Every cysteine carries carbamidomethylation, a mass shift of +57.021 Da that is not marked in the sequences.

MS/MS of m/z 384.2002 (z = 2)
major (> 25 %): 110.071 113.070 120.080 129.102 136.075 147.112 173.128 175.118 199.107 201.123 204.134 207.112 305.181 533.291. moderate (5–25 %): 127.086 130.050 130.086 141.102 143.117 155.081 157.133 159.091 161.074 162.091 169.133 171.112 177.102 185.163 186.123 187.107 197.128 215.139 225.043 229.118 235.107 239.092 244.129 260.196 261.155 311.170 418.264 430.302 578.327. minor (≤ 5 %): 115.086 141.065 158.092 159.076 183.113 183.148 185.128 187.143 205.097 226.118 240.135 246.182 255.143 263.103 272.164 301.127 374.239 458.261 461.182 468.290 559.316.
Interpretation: SFDLTGK
Certainty: 75%
Lower-ranked matches: FSDLTGK (25%)
Another sequence also explains some of the peaks.
Measured neutral mass: 766.386 Da
Peak identities (top candidate): y_1 = 147.11, y_2 = 204.13, y_3 = 305.18, y_4 = 418.26, y_5 = 533.29, b_2 = 235.11, y_1-H2O = 129.10, y_1-NH3 = 130.09, y_2-H2O = 186.12, y_2-NH3 = 187.11, y_4-NH3++ = 201.12, a_2 = 207.11, Imm-F = 120.08

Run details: The sample: organism: human gut metagenome; material: feces (ex vivo cultured gut microbiota). Peptides were generated by digestion with trypsin. Peptides were fragmented with HCD and the spectra were recorded on Orbitrap Exploris 480.